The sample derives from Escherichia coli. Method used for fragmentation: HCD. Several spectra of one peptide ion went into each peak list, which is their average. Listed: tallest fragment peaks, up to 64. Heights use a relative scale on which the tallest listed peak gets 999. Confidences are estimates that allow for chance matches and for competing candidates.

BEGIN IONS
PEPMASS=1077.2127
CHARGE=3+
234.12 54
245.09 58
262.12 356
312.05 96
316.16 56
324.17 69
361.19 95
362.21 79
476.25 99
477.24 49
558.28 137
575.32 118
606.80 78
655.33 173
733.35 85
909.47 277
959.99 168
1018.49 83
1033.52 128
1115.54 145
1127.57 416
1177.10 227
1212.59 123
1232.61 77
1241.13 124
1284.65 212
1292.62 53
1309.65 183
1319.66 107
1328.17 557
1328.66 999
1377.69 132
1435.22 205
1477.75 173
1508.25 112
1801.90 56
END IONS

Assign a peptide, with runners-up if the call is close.
- TIFNVSSQVTSFTPSRPAPPPPTSGQASGASR, 0.99

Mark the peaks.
[(477.24, "y_5"), (733.35, "y_8 +GQA"), (1018.49, "y_11 +PTS"), (1115.54, "y_12 +P"), (558.28, "y_12²⁺"), (1212.59, "y_13 +P"), (606.80, "y_13²⁺"), (1309.65, "y_14 +P"), (655.33, "y_14²⁺"), (1477.75, "y_16 +PA"), (909.47, "y_19²⁺ +PSR"), (959.99, "y_20²⁺ +T"), (1033.52, "y_21²⁺ +F"), (1127.57, "y_23²⁺ +TS"), (1177.10, "y_24²⁺ +V"), (1241.13, "y_25²⁺ +Q"), (1284.65, "y_26²⁺ +S"), (1328.17, "y_27²⁺ +S"), (1377.69, "y_28²⁺ +V"), (1508.25, "y_30²⁺ +FN"), (362.21, "b_3 +TIF"), (476.25, "b_4 +N"), (575.32, "b_5 +V"), (316.16, "y_3-NH3"), (1292.62, "y_14-NH3"), (1232.61, "y_25-NH3²⁺"), (1319.66, "y_27-NH3²⁺"), (234.12, "internal-FN-CO"), (262.12, "internal-FN"), (361.19, "internal-FNV"), (1328.66, "y_27²⁺ isotope")]